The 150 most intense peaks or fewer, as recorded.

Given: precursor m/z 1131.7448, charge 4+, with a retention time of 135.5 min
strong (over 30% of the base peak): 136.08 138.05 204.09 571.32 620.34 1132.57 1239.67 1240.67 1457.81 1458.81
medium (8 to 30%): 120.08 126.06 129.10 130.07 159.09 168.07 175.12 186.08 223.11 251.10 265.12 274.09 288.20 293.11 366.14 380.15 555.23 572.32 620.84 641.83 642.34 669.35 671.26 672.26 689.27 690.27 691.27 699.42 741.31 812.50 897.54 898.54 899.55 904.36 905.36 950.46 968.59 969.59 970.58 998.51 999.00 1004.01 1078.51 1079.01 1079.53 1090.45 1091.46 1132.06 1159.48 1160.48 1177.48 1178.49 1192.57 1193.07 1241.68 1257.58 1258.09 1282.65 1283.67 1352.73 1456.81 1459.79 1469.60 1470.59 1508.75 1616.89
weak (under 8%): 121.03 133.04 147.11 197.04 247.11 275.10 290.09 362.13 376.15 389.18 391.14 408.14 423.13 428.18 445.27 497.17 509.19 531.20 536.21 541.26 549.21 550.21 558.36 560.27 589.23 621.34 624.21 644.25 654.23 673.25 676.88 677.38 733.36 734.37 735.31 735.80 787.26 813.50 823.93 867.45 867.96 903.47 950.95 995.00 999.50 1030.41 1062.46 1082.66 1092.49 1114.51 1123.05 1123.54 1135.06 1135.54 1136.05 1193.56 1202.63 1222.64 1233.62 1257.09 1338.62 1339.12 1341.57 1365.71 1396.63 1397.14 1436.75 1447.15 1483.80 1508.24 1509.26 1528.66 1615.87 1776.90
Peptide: TMGHQWYWSYEYTDYEDLC(+57.02)FDSYMIPTNDLKPGELR (prob. 0.99)
Calculated monoisotopic mass: 4522.9497 Da | Error: +0.1 ppm | Intensity explained: 43% | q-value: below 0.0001 | Neutral mass: 4522.950 Da
Assignments:
imm. F: 120.08
imm. C(cam): 133.04
imm. Y: 136.08
imm. W: 159.09
y1: 175.12
y2: 288.20
internal SYE-H2O: 362.13
internal SYE: 380.15
internal DYE: 408.14
internal C(+57.02)FD: 423.13
internal PTND: 428.18
internal DSYM: 497.17
internal EYTD: 509.19
internal DLC(+57.02)F: 536.21
internal PTNDL: 541.26
b5: 555.23
y5: 571.32
y5 M+1: 572.32
y11^2: 620.34
y11^2 M+1: 620.84
y11^2 M+2: 621.34
internal PTNDLK: 669.35
y12^2: 676.88
y12^2 M+1: 677.38
y6: 699.42
b11^2: 735.31
b6: 741.31
y7: 812.50
y7 M+1: 813.50
y14^2: 823.93
y15^2: 867.45
y17^2: 998.51
a8: 1062.46
y18^2: 1078.51
y18^2 M+1: 1079.01
b8: 1090.45
b8 M+1: 1091.46
y19^2: 1135.06
b9-H2O: 1159.48
b9-H2O M+1: 1160.48
b9: 1177.48
b9 M+1: 1178.49
y20^2: 1192.57
y20^2 M+1: 1193.07
y20^2 M+2: 1193.56
y11-NH3: 1222.64
y11: 1239.67
y11 M+1: 1240.67
y11 M+2: 1241.68
y21^2: 1257.09
y21^2 M+1: 1257.58
y21^2 M+2: 1258.09
y22^2: 1338.62
y22^2 M+1: 1339.12
y12: 1352.73
b11: 1469.60
y13: 1483.80

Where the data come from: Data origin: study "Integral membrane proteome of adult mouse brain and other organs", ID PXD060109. Sample origin: Mus musculus. Sample conditions: genotype: wild type; material: spleen; extract: integral membrane fraction (carbonate-extracted); time: adult. Proteins were subjected to digestion with trypsin.